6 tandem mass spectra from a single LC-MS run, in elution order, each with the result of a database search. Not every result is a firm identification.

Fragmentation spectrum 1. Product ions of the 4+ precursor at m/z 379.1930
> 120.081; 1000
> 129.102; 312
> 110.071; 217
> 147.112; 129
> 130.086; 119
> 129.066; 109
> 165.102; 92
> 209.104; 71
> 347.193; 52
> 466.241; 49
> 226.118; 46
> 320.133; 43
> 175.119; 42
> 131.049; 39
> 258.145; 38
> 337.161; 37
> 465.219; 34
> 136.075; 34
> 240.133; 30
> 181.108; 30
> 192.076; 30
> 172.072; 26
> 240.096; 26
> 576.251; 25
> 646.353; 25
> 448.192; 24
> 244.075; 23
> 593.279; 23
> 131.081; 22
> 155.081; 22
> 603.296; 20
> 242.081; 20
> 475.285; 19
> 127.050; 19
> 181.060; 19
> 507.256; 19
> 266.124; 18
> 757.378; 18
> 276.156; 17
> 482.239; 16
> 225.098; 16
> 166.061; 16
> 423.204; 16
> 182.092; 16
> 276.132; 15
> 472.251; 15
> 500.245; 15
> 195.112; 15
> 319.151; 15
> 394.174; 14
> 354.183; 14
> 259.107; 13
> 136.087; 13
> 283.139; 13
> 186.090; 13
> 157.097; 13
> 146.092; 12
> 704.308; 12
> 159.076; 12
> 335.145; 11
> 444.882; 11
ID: FQAHQQQGNKAEK
Conf.: 99%
Species: Homo sapiens
Identified fragments:
> 120.081; 1000 = F immonium
> 129.102; 312 = y1-H2O
> 110.071; 217 = H immonium
> 147.112; 129 = y1
> 130.086; 119 = y1-NH3
> 129.066; 109 = ?
> 165.102; 92 = ?
> 209.104; 71 = AH internal
> 347.193; 52 = y3
> 466.241; 49 = ?
> 226.118; 46 = ?
> 320.133; 43 = ?
> 175.119; 42 = ?
> 131.049; 39 = ?
> 258.145; 38 = y2-H2O
> 337.161; 37 = QAH internal
> 465.219; 34 = QAHQ internal
> 136.075; 34 = ?
> 240.133; 30 = ?
> 181.108; 30 = AH-CO internal
> 192.076; 30 = ?
> 172.072; 26 = GN internal
> 240.096; 26 = ?
> 576.251; 25 = ?
> 646.353; 25 = y6
> 448.192; 24 = ?
> 244.075; 23 = ?
> 593.279; 23 = ?
> 131.081; 22 = ?
> 155.081; 22 = ?
> 603.296; 20 = ?
> 242.081; 20 = ?
> 475.285; 19 = y4
> 127.050; 19 = ?
> 181.060; 19 = ?
> 507.256; 19 = y9-NH3++
> 266.124; 18 = HQ internal
> 757.378; 18 = y7-NH3
> 276.156; 17 = y2
> 482.239; 16 = ?
> 225.098; 16 = ?
> 166.061; 16 = ?
> 423.204; 16 = ?
> 182.092; 16 = ?
> 276.132; 15 = b2
> 472.251; 15 = ?
> 500.245; 15 = ?
> 195.112; 15 = ?
> 319.151; 15 = ?
> 394.174; 14 = ?
> 354.183; 14 = ?
> 259.107; 13 = b2-NH3
> 136.087; 13 = ?
> 283.139; 13 = ?
> 186.090; 13 = ?
> 157.097; 13 = ?
> 146.092; 12 = ?
> 704.308; 12 = ?
> 159.076; 12 = ?
> 335.145; 11 = ?
> 444.882; 11 = ?

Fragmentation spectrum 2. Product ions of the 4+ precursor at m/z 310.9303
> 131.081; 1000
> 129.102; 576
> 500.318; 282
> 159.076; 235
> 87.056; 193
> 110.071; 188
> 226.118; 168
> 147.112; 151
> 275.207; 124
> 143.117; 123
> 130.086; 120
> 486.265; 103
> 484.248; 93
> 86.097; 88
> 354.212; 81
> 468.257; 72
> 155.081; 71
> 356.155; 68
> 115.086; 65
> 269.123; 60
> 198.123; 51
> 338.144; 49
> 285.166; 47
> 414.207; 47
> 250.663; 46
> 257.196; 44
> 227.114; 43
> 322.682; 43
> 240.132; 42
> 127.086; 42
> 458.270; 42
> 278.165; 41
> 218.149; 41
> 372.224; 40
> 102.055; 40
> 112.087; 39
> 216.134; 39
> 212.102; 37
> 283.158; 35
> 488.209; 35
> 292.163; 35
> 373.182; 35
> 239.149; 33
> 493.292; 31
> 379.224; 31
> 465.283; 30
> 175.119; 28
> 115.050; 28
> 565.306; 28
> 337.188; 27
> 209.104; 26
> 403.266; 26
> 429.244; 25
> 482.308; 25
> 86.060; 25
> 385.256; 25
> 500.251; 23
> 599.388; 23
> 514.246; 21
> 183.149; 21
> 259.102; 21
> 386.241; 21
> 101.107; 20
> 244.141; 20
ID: SAPGGGSKVPQKK
Conf.: 99%
Species: Homo sapiens
Identified fragments:
> 131.081; 1000 = a2
> 129.102; 576 = y1-H2O
> 500.318; 282 = y4
> 159.076; 235 = b2
> 87.056; 193 = ?
> 110.071; 188 = ?
> 226.118; 168 = APG internal
> 147.112; 151 = y1
> 275.207; 124 = y2
> 143.117; 123 = ?
> 130.086; 120 = y1-NH3
> 486.265; 103 = ?
> 484.248; 93 = PGGGSK internal
> 86.097; 88 = ?
> 354.212; 81 = PQK internal
> 468.257; 72 = ?
> 155.081; 71 = ?
> 356.155; 68 = PGGGS internal
> 115.086; 65 = ?
> 269.123; 60 = PGGG internal
> 198.123; 51 = ?
> 338.144; 49 = ?
> 285.166; 47 = ?
> 414.207; 47 = ?
> 250.663; 46 = y4++
> 257.196; 44 = y2-H2O
> 227.114; 43 = ?
> 322.682; 43 = ?
> 240.132; 42 = ?
> 127.086; 42 = ?
> 458.270; 42 = ?
> 278.165; 41 = ?
> 218.149; 41 = ?
> 372.224; 40 = GSKV internal
> 102.055; 40 = ?
> 112.087; 39 = ?
> 216.134; 39 = ?
> 212.102; 37 = PGG internal
> 283.158; 35 = ?
> 488.209; 35 = ?
> 292.163; 35 = ?
> 373.182; 35 = ?
> 239.149; 33 = ?
> 493.292; 31 = y10++
> 379.224; 31 = ?
> 465.283; 30 = ?
> 175.119; 28 = ?
> 115.050; 28 = ?
> 565.306; 28 = ?
> 337.188; 27 = ?
> 209.104; 26 = ?
> 403.266; 26 = y3
> 429.244; 25 = ?
> 482.308; 25 = y4-H2O
> 86.060; 25 = ?
> 385.256; 25 = y3-H2O
> 500.251; 23 = ?
> 599.388; 23 = y5
> 514.246; 21 = ?
> 183.149; 21 = ?
> 259.102; 21 = GGGS internal
> 386.241; 21 = y3-NH3
> 101.107; 20 = K immonium
> 244.141; 20 = ?

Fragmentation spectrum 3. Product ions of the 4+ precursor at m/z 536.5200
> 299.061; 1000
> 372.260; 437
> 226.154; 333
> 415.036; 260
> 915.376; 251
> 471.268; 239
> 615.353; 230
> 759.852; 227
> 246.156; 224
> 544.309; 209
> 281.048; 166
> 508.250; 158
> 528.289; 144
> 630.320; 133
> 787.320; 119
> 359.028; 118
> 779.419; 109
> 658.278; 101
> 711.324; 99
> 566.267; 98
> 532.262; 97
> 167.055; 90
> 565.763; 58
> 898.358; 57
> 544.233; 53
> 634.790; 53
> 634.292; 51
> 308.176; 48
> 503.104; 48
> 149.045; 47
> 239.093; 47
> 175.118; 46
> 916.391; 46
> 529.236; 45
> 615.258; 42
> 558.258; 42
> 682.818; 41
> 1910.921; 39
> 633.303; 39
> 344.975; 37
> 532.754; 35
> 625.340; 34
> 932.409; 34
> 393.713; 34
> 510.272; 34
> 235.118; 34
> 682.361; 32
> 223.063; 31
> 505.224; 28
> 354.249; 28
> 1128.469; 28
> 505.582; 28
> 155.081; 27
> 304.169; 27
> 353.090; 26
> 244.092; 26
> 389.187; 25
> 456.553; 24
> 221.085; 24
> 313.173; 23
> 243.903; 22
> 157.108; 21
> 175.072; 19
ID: RKADGPPGPHDGGDRPSAEAR
Conf.: 90%
Species: Homo sapiens
Identified fragments:
> 299.061; 1000 = ?
> 372.260; 437 = ?
> 226.154; 333 = ?
> 415.036; 260 = ?
> 915.376; 251 = ?
> 471.268; 239 = b4
> 615.353; 230 = ?
> 759.852; 227 = y15++
> 246.156; 224 = y2
> 544.309; 209 = ?
> 281.048; 166 = ?
> 508.250; 158 = y10++
> 528.289; 144 = b5
> 630.320; 133 = y6
> 787.320; 119 = ?
> 359.028; 118 = ?
> 779.419; 109 = b8
> 658.278; 101 = ?
> 711.324; 99 = y14++
> 566.267; 98 = ?
> 532.262; 97 = precursor-NH3++++
> 167.055; 90 = ?
> 565.763; 58 = y11++
> 898.358; 57 = ?
> 544.233; 53 = ?
> 634.790; 53 = y12++ 13C
> 634.292; 51 = y12++
> 308.176; 48 = ?
> 503.104; 48 = ?
> 149.045; 47 = ?
> 239.093; 47 = ?
> 175.118; 46 = y1
> 916.391; 46 = ?
> 529.236; 45 = ?
> 615.258; 42 = ?
> 558.258; 42 = y17+++
> 682.818; 41 = y13++
> 1910.921; 39 = ?
> 633.303; 39 = b19+++
> 344.975; 37 = ?
> 532.754; 35 = ?
> 625.340; 34 = b6
> 932.409; 34 = ?
> 393.713; 34 = y7++
> 510.272; 34 = b5-H2O
> 235.118; 34 = ?
> 682.361; 32 = ?
> 223.063; 31 = ?
> 505.224; 28 = ?
> 354.249; 28 = ?
> 1128.469; 28 = ?
> 505.582; 28 = ?
> 155.081; 27 = ?
> 304.169; 27 = b6-H2O++
> 353.090; 26 = ?
> 244.092; 26 = ADG internal
> 389.187; 25 = ?
> 456.553; 24 = ?
> 221.085; 24 = ?
> 313.173; 23 = b6++
> 243.903; 22 = ?
> 157.108; 21 = y1-H2O
> 175.072; 19 = ?

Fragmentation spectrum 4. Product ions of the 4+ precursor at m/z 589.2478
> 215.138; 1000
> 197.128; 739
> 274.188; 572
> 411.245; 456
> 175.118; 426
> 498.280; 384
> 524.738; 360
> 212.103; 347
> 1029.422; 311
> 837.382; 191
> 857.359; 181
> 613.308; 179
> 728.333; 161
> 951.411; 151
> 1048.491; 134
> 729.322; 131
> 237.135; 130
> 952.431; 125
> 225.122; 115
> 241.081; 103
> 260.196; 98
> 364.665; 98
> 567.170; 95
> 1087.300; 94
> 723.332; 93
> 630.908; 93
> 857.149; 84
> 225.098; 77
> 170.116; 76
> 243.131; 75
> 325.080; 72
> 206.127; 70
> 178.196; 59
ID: ELEEC[Carbamidomethyl]QRNHEGDEDDSHVR
Conf.: 99%
Species: Homo sapiens
Identified fragments:
> 215.138; 1000 = a2
> 197.128; 739 = ?
> 274.188; 572 = y2
> 411.245; 456 = y3
> 175.118; 426 = y1
> 498.280; 384 = y4
> 524.738; 360 = ?
> 212.103; 347 = ?
> 1029.422; 311 = y9
> 837.382; 191 = ?
> 857.359; 181 = y7
> 613.308; 179 = y5
> 728.333; 161 = y6
> 951.411; 151 = ?
> 1048.491; 134 = ?
> 729.322; 131 = ?
> 237.135; 130 = HV internal
> 952.431; 125 = ?
> 225.122; 115 = b2-H2O
> 241.081; 103 = ?
> 260.196; 98 = ?
> 364.665; 98 = y6++
> 567.170; 95 = ?
> 1087.300; 94 = ?
> 723.332; 93 = ?
> 630.908; 93 = ?
> 857.149; 84 = ?
> 225.098; 77 = SH internal
> 170.116; 76 = ?
> 243.131; 75 = b2
> 325.080; 72 = ?
> 206.127; 70 = y3++
> 178.196; 59 = ?

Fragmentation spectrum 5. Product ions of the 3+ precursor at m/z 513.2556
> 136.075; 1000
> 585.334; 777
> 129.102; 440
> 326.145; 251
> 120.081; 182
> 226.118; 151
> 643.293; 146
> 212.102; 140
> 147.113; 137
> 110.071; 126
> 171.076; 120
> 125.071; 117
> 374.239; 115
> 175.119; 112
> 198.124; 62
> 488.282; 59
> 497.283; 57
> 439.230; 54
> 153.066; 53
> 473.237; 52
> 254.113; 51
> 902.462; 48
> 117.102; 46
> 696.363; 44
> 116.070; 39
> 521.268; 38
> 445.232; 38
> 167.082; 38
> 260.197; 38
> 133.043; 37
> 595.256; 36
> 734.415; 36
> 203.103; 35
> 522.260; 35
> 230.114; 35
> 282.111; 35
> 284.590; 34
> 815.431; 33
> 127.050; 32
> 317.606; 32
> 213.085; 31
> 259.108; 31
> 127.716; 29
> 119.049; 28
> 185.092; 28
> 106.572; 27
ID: NKQ[Deamidated]TYSTEPNNLK
Conf.: 70%
Runners-up: N[Deamidated]KQTYSTEPNNLK, probability 25%
The site of the modification is ambiguous.
Species: Homo sapiens
Identified fragments for the first candidate:
> 136.075; 1000 = Y immonium
> 585.334; 777 = y5
> 129.102; 440 = y1-H2O
> 326.145; 251 = PNN internal
> 120.081; 182 = ?
> 226.118; 151 = b2-NH3
> 643.293; 146 = ?
> 212.102; 140 = PN internal
> 147.113; 137 = y1
> 110.071; 126 = ?
> 171.076; 120 = ?
> 125.071; 117 = ?
> 374.239; 115 = y3
> 175.119; 112 = ?
> 198.124; 62 = ?
> 488.282; 59 = y4
> 497.283; 57 = ?
> 439.230; 54 = PNNL internal
> 153.066; 53 = ?
> 473.237; 52 = b4
> 254.113; 51 = ?
> 902.462; 48 = y8
> 117.102; 46 = ?
> 696.363; 44 = y6-H2O
> 116.070; 39 = ?
> 521.268; 38 = ?
> 445.232; 38 = ?
> 167.082; 38 = ?
> 260.197; 38 = y2
> 133.043; 37 = ?
> 595.256; 36 = ?
> 734.415; 36 = ?
> 203.103; 35 = ?
> 522.260; 35 = ?
> 230.114; 35 = ?
> 282.111; 35 = ?
> 284.590; 34 = ?
> 815.431; 33 = y7
> 127.050; 32 = ?
> 317.606; 32 = ?
> 213.085; 31 = ?
> 259.108; 31 = ?
> 127.716; 29 = ?
> 119.049; 28 = ?
> 185.092; 28 = ?
> 106.572; 27 = ?

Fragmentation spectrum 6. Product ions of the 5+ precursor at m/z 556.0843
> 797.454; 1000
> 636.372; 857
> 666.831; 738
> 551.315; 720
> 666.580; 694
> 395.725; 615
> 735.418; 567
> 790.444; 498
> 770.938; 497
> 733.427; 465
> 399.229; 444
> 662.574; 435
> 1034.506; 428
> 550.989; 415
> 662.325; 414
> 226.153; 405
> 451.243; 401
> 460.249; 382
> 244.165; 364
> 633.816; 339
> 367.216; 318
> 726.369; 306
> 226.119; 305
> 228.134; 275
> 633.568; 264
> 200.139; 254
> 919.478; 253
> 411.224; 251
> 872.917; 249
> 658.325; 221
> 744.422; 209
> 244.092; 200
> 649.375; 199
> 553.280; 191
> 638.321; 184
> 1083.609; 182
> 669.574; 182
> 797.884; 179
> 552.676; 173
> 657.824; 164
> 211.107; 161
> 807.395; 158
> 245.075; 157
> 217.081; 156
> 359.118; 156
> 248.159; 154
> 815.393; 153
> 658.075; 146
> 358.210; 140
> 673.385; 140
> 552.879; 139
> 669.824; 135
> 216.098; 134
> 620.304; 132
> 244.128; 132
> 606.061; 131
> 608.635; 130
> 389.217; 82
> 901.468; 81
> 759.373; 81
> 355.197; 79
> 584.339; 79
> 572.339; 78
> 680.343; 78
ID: LNEDKPKETKSEETLDEGPPKYTK
Conf.: 90%
Species: Homo sapiens
Identified fragments:
> 797.454; 1000 = ?
> 636.372; 857 = y5
> 666.831; 738 = ?
> 551.315; 720 = ?
> 666.580; 694 = ?
> 395.725; 615 = y7++
> 735.418; 567 = ?
> 790.444; 498 = y7
> 770.938; 497 = ?
> 733.427; 465 = y6
> 399.229; 444 = ?
> 662.574; 435 = ?
> 1034.506; 428 = y9
> 550.989; 415 = ?
> 662.325; 414 = ?
> 226.153; 405 = ?
> 451.243; 401 = y8-H2O++
> 460.249; 382 = y8++
> 244.165; 364 = ?
> 633.816; 339 = ?
> 367.216; 318 = y6++
> 726.369; 306 = y19+++
> 226.119; 305 = ?
> 228.134; 275 = b2
> 633.568; 264 = ?
> 200.139; 254 = a2
> 919.478; 253 = y8
> 411.224; 251 = y3
> 872.917; 249 = ?
> 658.325; 221 = ?
> 744.422; 209 = ?
> 244.092; 200 = ?
> 649.375; 199 = ?
> 553.280; 191 = ?
> 638.321; 184 = ?
> 1083.609; 182 = ?
> 669.574; 182 = ?
> 797.884; 179 = ?
> 552.676; 173 = precursor-NH3^5
> 657.824; 164 = ?
> 211.107; 161 = b2-NH3
> 807.395; 158 = ?
> 245.075; 157 = ?
> 217.081; 156 = ?
> 359.118; 156 = NED internal
> 248.159; 154 = y2
> 815.393; 153 = b14++
> 658.075; 146 = ?
> 358.210; 140 = y6-H2O++
> 673.385; 140 = ?
> 552.879; 139 = precursor-NH3^5 13C
> 669.824; 135 = ?
> 216.098; 134 = ?
> 620.304; 132 = ?
> 244.128; 132 = ?
> 606.061; 131 = ?
> 608.635; 130 = ?
> 389.217; 82 = PKY internal
> 901.468; 81 = y8-H2O
> 759.373; 81 = ?
> 355.197; 79 = PKE internal
> 584.339; 79 = PKETK internal
> 572.339; 78 = ?
> 680.343; 78 = y12-H2O++

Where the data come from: organism=Homo sapiens. The sample: material: cultured cells; fraction: HILIC fraction 14. Proteins were digested with trypsin. Fragmentation mode: HCD.